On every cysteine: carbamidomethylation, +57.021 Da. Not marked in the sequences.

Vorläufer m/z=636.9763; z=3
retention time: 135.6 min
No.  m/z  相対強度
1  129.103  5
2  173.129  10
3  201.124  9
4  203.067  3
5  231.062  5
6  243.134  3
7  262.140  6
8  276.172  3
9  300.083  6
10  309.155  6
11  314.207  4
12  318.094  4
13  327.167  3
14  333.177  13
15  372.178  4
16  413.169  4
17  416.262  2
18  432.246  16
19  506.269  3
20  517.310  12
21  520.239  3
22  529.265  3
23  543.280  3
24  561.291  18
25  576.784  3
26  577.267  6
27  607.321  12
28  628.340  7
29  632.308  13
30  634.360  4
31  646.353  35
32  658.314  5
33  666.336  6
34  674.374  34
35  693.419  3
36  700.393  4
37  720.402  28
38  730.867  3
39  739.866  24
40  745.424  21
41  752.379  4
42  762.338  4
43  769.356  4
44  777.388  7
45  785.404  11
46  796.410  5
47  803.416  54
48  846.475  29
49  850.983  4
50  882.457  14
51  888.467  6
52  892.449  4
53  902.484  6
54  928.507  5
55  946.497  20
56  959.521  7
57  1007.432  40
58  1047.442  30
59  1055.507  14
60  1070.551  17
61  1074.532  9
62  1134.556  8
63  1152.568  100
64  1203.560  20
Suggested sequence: DDSLFKEDGVELEVADK
Confidence in the match: 99%
Formula: C82H129N19O33 | Calculated mass: 1907.9000 Da | Mass error: +3.7 ppm | Matched intensity: 36% | Stretches of unproven order: K6-E7, D8-G9, D16-K17
Assignments: y1-18 = 129.10, a2 = 203.07, b2 = 231.06, y2 = 262.14, b3-18 = 300.08, b3 = 318.09, y3 = 333.18, internal ELE = 372.18, b4-18 = 413.17, y4 = 432.25, internal FKED = 520.24, y5-18 = 543.28, y5 = 561.29, y12^2 = 666.34, y6 = 674.37, y13-18^2 = 730.87, y13^2 = 739.87, y7-18 = 785.40, y14^2 = 796.41, y7 = 803.42, y8 = 902.48, b9 = 1007.43, y10 = 1074.53

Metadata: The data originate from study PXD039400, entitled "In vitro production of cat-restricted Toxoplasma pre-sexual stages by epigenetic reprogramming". The study's record names Homo sapiens and Toxoplasma gondii RH. Recorded for this sample: strain: RH AP2XII-1 mAID / AP2XI-2 mAID; material: infected human foreskin fibroblast cells; genotype: AP2XII-1 and AP2XI-2 conditional double knockdown (auxin-inducible degron); treatment: indole-3-acetic acid (AP2 depletion); time: 48 h; medium: DMEM with 10% fetal bovine serum. The digest was prepared with trypsin. Measured on Q Exactive HF.